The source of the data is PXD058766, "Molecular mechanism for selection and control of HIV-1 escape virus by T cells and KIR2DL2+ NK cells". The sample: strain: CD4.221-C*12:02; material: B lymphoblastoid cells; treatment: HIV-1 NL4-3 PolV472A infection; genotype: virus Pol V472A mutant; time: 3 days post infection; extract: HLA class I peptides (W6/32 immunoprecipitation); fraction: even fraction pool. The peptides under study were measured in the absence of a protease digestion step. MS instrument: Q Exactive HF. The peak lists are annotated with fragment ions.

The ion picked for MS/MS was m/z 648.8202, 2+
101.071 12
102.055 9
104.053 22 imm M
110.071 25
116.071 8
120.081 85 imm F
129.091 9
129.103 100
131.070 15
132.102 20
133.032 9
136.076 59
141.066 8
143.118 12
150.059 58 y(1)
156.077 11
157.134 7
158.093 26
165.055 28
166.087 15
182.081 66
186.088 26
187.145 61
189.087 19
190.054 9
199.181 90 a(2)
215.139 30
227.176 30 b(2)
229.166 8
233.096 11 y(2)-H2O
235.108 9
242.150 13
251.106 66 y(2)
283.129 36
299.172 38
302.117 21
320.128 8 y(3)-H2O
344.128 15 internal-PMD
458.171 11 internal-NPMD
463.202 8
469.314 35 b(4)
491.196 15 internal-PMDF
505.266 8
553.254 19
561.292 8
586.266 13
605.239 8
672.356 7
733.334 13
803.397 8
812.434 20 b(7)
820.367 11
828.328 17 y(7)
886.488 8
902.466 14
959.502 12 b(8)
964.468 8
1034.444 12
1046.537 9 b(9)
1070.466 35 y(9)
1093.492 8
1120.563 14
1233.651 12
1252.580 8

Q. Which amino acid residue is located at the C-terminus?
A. Methionine, symbol M.

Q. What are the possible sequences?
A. IIKNPMDFSTM
Confidence: 99%

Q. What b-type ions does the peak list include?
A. b2, b4, b7, b8 and b9.

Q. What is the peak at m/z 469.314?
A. m/z 469.314 is labelled b(4), which refers to the first 4 residues (IIKN), charge 1+.